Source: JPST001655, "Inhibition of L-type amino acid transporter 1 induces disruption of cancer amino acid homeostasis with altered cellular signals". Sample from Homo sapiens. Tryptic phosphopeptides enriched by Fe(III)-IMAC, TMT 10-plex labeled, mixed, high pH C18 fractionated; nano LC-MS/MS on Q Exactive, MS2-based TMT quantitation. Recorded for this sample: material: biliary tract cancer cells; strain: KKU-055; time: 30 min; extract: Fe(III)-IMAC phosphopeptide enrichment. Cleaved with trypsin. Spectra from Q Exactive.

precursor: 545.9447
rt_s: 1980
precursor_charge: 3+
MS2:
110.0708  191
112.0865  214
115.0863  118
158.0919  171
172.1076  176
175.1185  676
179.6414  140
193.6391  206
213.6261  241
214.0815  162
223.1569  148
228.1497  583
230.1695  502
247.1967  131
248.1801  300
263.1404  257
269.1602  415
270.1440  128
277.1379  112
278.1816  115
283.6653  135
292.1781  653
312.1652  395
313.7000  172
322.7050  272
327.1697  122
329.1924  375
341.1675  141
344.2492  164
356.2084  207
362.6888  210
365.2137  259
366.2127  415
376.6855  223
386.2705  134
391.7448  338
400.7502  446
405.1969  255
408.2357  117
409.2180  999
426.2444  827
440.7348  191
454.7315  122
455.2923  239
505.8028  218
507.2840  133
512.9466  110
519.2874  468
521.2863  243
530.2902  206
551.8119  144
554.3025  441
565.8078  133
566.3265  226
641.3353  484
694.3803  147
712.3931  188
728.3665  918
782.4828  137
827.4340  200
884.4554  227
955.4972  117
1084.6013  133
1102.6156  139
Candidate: [TMT6plex]-RS[Phospho]QAGVSSGAPPGR
Posterior probability: 99%
Molecular formula: C61[13C]4H112N22[15N]O24P
Calculated mass: 1634.8093 Da
Matched intensity: 58%
Cleavages seen: 11 of 13
Source protein: Nuclear mitotic apparatus protein 1 (NUMA1, Q14980)
Position in protein: 1886-1899
Organism: Homo sapiens
Neutral mass: 1634.812 Da
Order not shown by the fragments: G9-A10, P12-G13
Assigned peaks:
imm(R-NH3): 112.0865
y(1)-NH3: 158.0919
y(1): 175.1185
b(1)²⁺: 193.6391
y(4)²⁺: 213.6261
b(2)-H3PO4²⁺: 228.1497
intact tag: 230.1695
b(2)²⁺: 277.1379
b(3)-H3PO4²⁺: 292.1781
y(3)-NH3: 312.1652
y(3): 329.1924
b(3)²⁺: 341.1675
b(5)-H3PO4²⁺: 356.2084
b(4)²⁺: 376.6855
b(1): 386.2705
b(5)²⁺: 405.1969
y(4)-H2O: 408.2357
y(4)-NH3: 409.2180
y(4): 426.2444
b(6)²⁺: 454.7315
b(2)-H3PO4: 455.2923
b(9)-H3PO4²⁺: 521.2863
y(6): 554.3025
y(7): 641.3353
y(8): 728.3665
y(9): 827.4340
y(10): 884.4554
y(11): 955.4972